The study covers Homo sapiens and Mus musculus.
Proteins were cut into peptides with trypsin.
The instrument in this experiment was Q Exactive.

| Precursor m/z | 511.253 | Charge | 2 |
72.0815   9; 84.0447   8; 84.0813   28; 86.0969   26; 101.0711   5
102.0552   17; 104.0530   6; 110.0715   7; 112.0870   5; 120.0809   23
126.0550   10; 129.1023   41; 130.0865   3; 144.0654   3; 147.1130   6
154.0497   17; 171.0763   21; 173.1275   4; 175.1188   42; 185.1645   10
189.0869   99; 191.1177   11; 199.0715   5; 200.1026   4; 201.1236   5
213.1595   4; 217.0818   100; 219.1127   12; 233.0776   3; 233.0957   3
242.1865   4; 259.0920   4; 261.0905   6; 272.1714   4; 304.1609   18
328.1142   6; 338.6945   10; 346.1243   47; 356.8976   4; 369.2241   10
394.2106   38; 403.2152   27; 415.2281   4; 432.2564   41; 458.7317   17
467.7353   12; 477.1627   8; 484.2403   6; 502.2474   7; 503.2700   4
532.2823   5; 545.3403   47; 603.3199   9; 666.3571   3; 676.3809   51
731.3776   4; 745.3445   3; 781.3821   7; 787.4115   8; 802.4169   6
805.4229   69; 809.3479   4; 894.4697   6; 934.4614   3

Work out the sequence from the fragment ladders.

The uncharged mass of the precursor at m/z 511.253 (2+) is 1020.491 Da.

y series from the C-terminal end, starting value H2O + H+ (19.018):
y1 175.1188: +156.1010 = R
y2 304.1609: +129.0421 = E
y3 432.2564: +128.0955 = K
y4 545.3403: +113.0839 = L/I
y5 676.3809: +131.0406 = M
y6 805.4229: +129.0420 = E
y7 934.4614: +129.0385 = E
Going from the last y ion to the whole peptide (MH+): 87.04 = S

From the N-terminus, the b series, with one proton (1.007) as its origin:
b2 217.0818: +216.0745 = possibly C + L/I, or D + T, or E + S (order not shown)
b3 346.1243: +129.0425 = E
b4 477.1627: +131.0384 = M

The sequence assigned to this spectrum is SEEMLKER, and its computed mass is 1020.491 Da. Telling L from I takes more than these masses.

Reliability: 99%
Marked peaks: 84.0447: imm. E-H2O; 84.0813: imm. K-NH3; 86.0969: imm. L/I; 102.0552: imm. E; 104.0530: imm. M; 112.0870: imm. R-NH3; 175.1188: y1; 189.0869: a2; 199.0715: b2-H2O; 217.0818: b2; 233.0957: EM-CO internal; 242.1865: LK internal; 259.0920: EE internal; 261.0905: EM internal; 304.1609: y2; 328.1142: b3-H2O; 338.6945: y5(2+); 346.1243: b3; 394.2106: y6-H2O(2+); 403.2152: y6(2+); 415.2281: y3-NH3; 432.2564: y3; 458.7317: y7-H2O(2+); 467.7353: y7(2+); 477.1627: b4; 502.2474: p-H2O(2+); 545.3403: y4; 676.3809: y5; 787.4115: y6-H2O; 805.4229: y6; 934.4614: y7